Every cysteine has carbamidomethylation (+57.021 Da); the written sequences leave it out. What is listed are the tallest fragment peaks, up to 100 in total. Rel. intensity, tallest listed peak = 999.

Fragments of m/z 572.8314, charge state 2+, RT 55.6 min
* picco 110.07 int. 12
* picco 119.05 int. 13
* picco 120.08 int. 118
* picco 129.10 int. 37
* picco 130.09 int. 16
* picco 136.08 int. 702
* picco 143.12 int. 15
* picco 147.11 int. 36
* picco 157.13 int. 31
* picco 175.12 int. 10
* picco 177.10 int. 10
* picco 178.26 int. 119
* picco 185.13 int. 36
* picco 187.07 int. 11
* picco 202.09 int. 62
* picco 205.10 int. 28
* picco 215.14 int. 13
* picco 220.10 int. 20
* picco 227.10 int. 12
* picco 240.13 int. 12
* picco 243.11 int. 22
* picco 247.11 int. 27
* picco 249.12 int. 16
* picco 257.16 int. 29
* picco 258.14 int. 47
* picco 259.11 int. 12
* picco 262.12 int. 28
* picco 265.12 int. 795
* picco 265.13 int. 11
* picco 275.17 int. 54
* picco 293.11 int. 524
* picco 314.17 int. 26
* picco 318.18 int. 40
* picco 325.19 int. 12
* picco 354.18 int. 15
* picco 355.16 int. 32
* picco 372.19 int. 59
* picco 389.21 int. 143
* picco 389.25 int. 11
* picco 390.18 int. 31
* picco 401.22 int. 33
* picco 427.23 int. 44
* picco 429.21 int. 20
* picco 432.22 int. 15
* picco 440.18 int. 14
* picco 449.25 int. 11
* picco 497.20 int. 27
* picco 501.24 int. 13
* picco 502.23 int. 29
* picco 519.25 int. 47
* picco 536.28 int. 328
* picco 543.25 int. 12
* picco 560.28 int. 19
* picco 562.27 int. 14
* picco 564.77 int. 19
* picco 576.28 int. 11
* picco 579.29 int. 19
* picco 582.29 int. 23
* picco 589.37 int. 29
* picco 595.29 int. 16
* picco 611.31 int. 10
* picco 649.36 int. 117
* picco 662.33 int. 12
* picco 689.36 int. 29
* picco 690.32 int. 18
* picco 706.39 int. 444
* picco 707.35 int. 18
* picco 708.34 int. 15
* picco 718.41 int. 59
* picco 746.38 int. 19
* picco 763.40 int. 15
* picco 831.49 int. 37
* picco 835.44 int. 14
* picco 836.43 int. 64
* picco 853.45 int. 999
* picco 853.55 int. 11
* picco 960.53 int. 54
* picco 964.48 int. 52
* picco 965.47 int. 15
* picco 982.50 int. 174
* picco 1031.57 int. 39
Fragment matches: [(175.12, "y1 +R"), (389.25, "y3 +TL"), (589.37, "y5 +SL"), (718.41, "y6 +E"), (831.49, "y7 +L"), (960.53, "y8 +E"), (1031.57, "y9 +A"), (185.13, "b2 +IA"), (314.17, "b3 +E"), (157.13, "a2")]
Interpretation: IAELESLTLR
Reliability: 0.90
Could also be: -
Elemental formula: C50H89N13O17
Monoisotopic mass: 1143.6499 Da
Precursor error: -1.5 ppm
Cleavages seen: 7 of 9
Source protein: ELKS/RAB6-interacting/CAST family member 2 (ERC2, A0A096N117)
Residues: 747-756
Order taken from the database: S6-L7, T8-L9

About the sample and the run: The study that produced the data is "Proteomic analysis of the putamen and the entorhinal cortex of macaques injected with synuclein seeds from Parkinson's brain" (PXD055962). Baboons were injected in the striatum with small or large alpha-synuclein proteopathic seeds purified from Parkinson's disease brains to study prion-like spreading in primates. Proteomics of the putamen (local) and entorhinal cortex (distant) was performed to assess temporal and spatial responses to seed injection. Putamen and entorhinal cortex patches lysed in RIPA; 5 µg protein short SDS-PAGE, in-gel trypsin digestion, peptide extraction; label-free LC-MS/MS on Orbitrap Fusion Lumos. Recorded for this sample: organism: Papio (baboon). enzyme=trypsin. Instrument: Orbitrap Fusion Lumos; fragmentation: HCD.